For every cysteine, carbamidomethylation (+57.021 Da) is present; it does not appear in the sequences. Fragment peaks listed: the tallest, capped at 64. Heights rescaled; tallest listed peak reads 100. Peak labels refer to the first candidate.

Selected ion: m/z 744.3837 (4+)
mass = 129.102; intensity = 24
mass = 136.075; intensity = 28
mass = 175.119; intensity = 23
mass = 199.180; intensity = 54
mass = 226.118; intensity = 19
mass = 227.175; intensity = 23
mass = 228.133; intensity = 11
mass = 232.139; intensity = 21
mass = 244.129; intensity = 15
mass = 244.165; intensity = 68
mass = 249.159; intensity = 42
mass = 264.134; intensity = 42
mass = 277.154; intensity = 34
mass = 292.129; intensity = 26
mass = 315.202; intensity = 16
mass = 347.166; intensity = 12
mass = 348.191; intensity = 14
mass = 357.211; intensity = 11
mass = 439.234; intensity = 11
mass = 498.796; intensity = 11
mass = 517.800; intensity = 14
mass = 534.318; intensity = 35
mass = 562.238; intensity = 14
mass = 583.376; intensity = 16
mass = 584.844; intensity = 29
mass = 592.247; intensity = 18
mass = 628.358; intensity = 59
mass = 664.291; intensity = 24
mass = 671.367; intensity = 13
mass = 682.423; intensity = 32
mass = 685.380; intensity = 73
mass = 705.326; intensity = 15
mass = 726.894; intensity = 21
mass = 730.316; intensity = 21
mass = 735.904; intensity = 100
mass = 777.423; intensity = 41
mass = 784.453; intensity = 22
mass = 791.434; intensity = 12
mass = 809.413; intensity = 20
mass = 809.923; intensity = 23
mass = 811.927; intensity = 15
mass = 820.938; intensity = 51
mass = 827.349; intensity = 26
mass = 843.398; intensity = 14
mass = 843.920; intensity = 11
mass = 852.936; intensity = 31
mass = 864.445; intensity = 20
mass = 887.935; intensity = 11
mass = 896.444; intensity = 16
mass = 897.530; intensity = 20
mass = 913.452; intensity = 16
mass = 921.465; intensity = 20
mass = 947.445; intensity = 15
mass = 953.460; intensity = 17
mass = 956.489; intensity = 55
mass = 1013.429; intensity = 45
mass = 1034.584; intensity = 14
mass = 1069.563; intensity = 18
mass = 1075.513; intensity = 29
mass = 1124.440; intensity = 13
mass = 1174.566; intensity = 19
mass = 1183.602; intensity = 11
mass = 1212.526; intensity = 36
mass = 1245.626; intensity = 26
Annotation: 175.119 = y1; 682.423 = y6; 498.796 = y9++; 534.318 = y10++; 584.844 = y11++; 628.358 = y12++; 685.380 = y13++; 735.904 = y14++; 809.413 = y15++; 852.936 = y16++; 896.444 = y17++; 953.460 = y18++; 227.175 = b2; 583.376 = b5; 956.489 = b8; 1069.563 = b9; 1183.602 = b10; 726.894 = y14-H2O++; 777.423 = y15-CH4SO++; 820.938 = y16-CH4SO++; 843.920 = y16-H2O++; 887.935 = y17-NH3++; 199.180 = a2; 228.133 = internal-IN; 244.129 = internal-DK; 357.211 = internal-IDK
Interpretation: IIDKLEEDINSSM(+15.99)TNSTAASRPPVTLR
Certainty: 99%
Modifications: oxidation on M13
Elemental formula: C124H212N36O46S
Calculated mass: 2973.5077 Da
Explained intensity: 48%
Bonds covered: 15 of 26
Organism: Homo sapiens
Measured neutral mass: 2973.506 Da
Residues the ladder does not order: D3-L5, E6-D8, A19-R21, P22-L26

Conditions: Source organism: Homo sapiens. Recorded for this sample: clinical group: histologically normal; time: adult; material: B cells; extract: basic reversed-phase peptide fractionation; method: basic reversed-phase fractionation, LTQ Orbitrap Elite; fraction: 19. Acquired with HCD fragmentation.